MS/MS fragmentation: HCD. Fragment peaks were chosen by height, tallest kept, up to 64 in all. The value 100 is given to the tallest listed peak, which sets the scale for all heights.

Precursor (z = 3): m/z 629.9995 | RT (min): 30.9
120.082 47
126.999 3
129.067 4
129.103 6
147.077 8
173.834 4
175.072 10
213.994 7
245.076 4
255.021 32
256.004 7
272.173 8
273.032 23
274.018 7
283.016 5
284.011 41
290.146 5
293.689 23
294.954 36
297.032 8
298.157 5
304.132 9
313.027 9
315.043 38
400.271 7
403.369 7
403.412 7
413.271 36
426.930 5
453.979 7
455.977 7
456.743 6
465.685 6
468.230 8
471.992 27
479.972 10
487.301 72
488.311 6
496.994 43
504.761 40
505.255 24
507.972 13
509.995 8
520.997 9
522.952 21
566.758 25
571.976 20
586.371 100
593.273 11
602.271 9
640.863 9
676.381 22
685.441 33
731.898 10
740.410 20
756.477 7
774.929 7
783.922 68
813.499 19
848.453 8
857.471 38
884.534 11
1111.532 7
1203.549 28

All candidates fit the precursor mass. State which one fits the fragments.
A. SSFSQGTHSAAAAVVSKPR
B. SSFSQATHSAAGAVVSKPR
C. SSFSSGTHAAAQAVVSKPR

Result: B, SSFSQATHSAAGAVVSKPR. The b and y ion matches total 15 for A, 17 for B and 15 for C.

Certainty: secure
Ions assigned: {"y5": 586.371, "y4": 487.301, "y16²⁺": 783.922, "F immonium": 120.082, "y6": 685.441, "b13": 1203.549, "b12²⁺": 566.758, "y5²⁺": 293.689, "y14²⁺": 676.381, "y16³⁺": 522.952, "y17³⁺": 571.976, "y15²⁺": 740.410, "y8": 813.499, "y9": 884.534, "b13-H2O²⁺": 593.273, "y15-NH3²⁺": 731.898, "b2": 175.072, "b3-H2O": 304.132, "y13²⁺": 640.863, "b13²⁺": 602.271, "a2": 147.077, "y17-H2O²⁺": 848.453, "y2": 272.173, "y16-H2O²⁺": 774.929, "y7": 756.477, "y3": 400.271, "internal AG": 129.067}